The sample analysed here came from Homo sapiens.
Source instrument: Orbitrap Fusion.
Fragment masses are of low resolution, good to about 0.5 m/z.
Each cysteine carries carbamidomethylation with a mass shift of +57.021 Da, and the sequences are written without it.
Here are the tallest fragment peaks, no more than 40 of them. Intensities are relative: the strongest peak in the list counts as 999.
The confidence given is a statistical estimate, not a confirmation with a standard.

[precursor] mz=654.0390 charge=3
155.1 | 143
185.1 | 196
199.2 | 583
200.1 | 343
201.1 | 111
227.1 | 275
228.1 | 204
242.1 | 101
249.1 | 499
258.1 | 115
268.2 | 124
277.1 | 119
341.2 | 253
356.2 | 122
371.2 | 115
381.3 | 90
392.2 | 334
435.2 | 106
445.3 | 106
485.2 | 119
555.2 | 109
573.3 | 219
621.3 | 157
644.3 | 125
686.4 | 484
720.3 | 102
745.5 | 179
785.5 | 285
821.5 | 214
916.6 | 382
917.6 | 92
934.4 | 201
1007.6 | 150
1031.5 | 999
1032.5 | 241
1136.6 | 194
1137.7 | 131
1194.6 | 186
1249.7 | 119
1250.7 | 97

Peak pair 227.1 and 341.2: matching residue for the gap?
The spacing comes out at 114.1. That corresponds to asparagine (N), residue mass 114.0.

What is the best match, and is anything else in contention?
IINIQEIESSMHALLLK[+8.0142] (99%)

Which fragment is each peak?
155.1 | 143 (y1)
185.1 | 196 (n/a)
199.2 | 583 (a2)
200.1 | 343 (n/a)
201.1 | 111 (n/a)
227.1 | 275 (b2)
228.1 | 204 (n/a)
242.1 | 101 (n/a)
249.1 | 499 (n/a)
258.1 | 115 (n/a)
268.2 | 124 (y2)
277.1 | 119 (n/a)
341.2 | 253 (b3)
356.2 | 122 (b6^2)
371.2 | 115 (n/a)
381.3 | 90 (y3)
392.2 | 334 (n/a)
435.2 | 106 (n/a)
445.3 | 106 (n/a)
485.2 | 119 (n/a)
555.2 | 109 (b10-H2O^2)
573.3 | 219 (n/a)
621.3 | 157 (n/a)
644.3 | 125 (n/a)
686.4 | 484 (n/a)
720.3 | 102 (n/a)
745.5 | 179 (n/a)
785.5 | 285 (n/a)
821.5 | 214 (n/a)
916.6 | 382 (n/a)
917.6 | 92 (n/a)
934.4 | 201 (n/a)
1007.6 | 150 (y9)
1031.5 | 999 (n/a)
1032.5 | 241 (n/a)
1136.6 | 194 (y10)
1137.7 | 131 (y10 iso1)
1194.6 | 186 (n/a)
1249.7 | 119 (y11)
1250.7 | 97 (y11 iso1)

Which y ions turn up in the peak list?
y1, y2, y3, y9, y10 and y11.

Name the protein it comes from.
Intron Large complex component GCFC2 (GCFC2, P16383), residues 341 to 357.

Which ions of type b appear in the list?
b2, b3 and b6.

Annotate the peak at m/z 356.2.
m/z 356.2 = b6^2; the first 6 residues (IINIQE), charge 2+.